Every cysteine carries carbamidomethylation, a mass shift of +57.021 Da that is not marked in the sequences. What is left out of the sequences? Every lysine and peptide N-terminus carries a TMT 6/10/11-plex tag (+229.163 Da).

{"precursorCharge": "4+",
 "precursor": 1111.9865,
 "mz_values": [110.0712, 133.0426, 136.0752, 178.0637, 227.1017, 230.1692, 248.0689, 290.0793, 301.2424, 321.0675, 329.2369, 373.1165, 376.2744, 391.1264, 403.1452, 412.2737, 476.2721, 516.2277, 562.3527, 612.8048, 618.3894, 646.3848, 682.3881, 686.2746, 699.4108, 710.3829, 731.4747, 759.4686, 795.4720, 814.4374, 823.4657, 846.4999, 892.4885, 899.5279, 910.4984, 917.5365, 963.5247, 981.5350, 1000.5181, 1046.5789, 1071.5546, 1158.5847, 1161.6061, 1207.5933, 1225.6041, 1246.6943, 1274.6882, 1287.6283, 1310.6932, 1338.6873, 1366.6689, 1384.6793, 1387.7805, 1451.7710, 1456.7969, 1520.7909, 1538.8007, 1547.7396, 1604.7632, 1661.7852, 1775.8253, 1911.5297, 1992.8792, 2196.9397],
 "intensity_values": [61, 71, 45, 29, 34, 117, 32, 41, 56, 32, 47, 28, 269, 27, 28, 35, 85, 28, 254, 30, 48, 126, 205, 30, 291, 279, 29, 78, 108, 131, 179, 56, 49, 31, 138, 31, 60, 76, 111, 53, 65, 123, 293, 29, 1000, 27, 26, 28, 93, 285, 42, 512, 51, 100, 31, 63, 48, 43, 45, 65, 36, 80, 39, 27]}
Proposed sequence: VM[+15.9949]PHISAEDLLSCCETCGM[+15.9949]GCNGGYPESAWDHWK (confident)
Mods: oxidation on M2 and oxidation on M19
Molecular formula: C182[13C]8H284N48[15N]2O61S6
Theoretical neutral mass: 4443.9191 Da
Bond coverage: 25 of 33
Precursor neutral mass: 4443.917 Da
Order not fixed by the main ion series: P3-H4, E8-D9, C13-C17, G18-M19, G20-C21
Peaks accounted for: b9 = 1225.60, y9 = 1384.68, b9-CH4SO = 1161.61, y3 = 699.41, b10 = 1338.69, b4 = 710.38, y1 = 376.27, y2 = 562.35, y3-NH3 = 682.39, b5 = 823.47, b6 = 910.50, y4 = 814.44, b4-CH4SO = 646.38, y7 = 1158.58, intact tag = 230.17, y5 = 1000.52, a5 = 795.47, b11 = 1451.77, a10 = 1310.69, b2 = 476.27, b5-CH4SO = 759.47, b7 = 981.54, Imm-C(cam) = 133.04, y6 = 1071.55, y12 = 1661.79, b12-H2O = 1520.79, Imm-H = 110.07, b7-H2O = 963.52, a1 = 301.24, b6-CH4SO = 846.50, b8-CH4SO = 1046.58, b11-CH4SO = 1387.78, b6-H2O = 892.49, b12 = 1538.80, b1 = 329.24, Imm-Y = 136.08, y11 = 1604.76, y10 = 1547.74, y9-H2O = 1366.67, int CE = 290.08, y15 = 1992.88, y13 = 1775.83, b2-CH4SO = 412.27, int PE = 227.10, int SC = 248.07, int CC = 321.07, b7-CH4SO = 917.54, int PESAWD = 686.27, b9-H2O = 1207.59, int SAED = 403.15, y8 = 1287.63, int CET-H2O = 373.12, y17 = 2196.94, int CET = 391.13, b10-CH4SO = 1274.69

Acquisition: Organism: Nematostella vectensis. Experimental condition: material: decellularized mesoglea (extracellular matrix). Proteolysis was carried out with trypsin. MS/MS acquired on Q Exactive.